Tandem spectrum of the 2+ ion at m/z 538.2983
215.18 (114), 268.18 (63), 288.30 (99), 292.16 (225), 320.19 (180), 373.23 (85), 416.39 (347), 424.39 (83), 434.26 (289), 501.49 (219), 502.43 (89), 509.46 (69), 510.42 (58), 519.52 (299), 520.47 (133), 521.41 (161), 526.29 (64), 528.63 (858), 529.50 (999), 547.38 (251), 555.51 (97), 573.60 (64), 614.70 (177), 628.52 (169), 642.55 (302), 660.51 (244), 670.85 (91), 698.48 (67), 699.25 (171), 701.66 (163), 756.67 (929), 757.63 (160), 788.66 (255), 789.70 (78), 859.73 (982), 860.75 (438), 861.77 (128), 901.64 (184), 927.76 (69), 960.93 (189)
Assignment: [Carbamidomethyl]-DFNIIQIR
Estimated confidence: 65%
Other possibilities: D[Carbamidomethyl]FNIIQIR (5%)
Ions assigned, taking the likeliest candidate: [(288.30, "y2"), (292.16, "a2"), (320.19, "b2"), (416.39, "y3"), (434.26, "b3"), (547.38, "b4"), (642.55, "y5"), (660.51, "b5"), (756.67, "y6"), (757.63, "y6 isotope"), (788.66, "b6"), (789.70, "b6 isotope"), (901.64, "b7")]

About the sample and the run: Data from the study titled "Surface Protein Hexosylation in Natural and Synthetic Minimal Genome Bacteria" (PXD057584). Organisms in this study: Mycoplasmoides genitalium G37 and Mycoplasma mycoides subsp. capri str. GM12. The study tests whether the surface protein hexosylation system, which uses hexoses cleaved from exogenous oligosaccharides, is conserved in minimal-genome mycoplasmas, including the synthetic minimal bacterium JCVI-Syn3A. Membrane-enriched proteins were digested and analysed by LC-MS/MS to find hexosylated peptides and sites. Sample conditions: strain: JCVI-Syn3A; material: membrane-enriched cell fraction; genotype: synthetic minimal genome; medium: SP4 medium with 3 mg/mL maltose; time: stationary phase; extract: trypsin/Lys-C digest, C18 cleanup. Proteins were cut into peptides with trypsin. The spectra were recorded on LTQ Orbitrap Velos Pro. Fragment m/z values are accurate only to about 0.5.